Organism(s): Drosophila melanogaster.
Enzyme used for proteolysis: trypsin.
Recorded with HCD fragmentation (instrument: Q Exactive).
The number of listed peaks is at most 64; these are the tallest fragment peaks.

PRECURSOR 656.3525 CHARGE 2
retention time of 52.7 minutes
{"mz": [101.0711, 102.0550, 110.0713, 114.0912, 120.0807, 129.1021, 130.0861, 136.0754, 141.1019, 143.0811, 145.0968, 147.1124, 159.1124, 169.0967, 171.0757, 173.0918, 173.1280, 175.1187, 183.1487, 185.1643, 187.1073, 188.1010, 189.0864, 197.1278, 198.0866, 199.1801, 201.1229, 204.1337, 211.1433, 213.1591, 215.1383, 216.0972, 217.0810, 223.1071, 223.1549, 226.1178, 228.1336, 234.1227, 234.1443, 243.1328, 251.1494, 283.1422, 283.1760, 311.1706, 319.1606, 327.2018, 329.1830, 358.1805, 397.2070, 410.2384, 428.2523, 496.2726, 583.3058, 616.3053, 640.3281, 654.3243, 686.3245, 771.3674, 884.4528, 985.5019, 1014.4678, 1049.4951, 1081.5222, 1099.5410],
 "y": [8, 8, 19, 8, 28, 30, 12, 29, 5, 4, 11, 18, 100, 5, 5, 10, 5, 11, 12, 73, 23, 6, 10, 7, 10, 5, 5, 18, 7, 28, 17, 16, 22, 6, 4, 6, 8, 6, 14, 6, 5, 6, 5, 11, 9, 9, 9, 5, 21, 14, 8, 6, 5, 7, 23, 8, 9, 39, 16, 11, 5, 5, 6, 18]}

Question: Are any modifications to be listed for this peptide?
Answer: No modifications to list.

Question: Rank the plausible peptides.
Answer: VINTIMGSVYSK (confidence 99%)

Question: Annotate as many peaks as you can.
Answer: y1 at 147.1124, y2 at 234.1443, y3 at 397.2070, y4 at 496.2726, y5 at 583.3058, y6 at 640.3281, y7 at 771.3674, y8 at 884.4528, y9 at 985.5019, y10 at 1099.5410, b2 at 213.1591, b3 at 327.2018, b4 at 428.2523, y1-H2O at 129.1021, y1-NH3 at 130.0861, y10-H2O at 1081.5222, b4-H2O at 410.2384, a2 at 185.1643, internal INT-H2O at 311.1706, internal INT at 329.1830, immonium Y at 136.0754

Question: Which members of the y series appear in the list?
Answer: y1, y2, y3, y4, y5, y6, y7, y8, y9 and y10.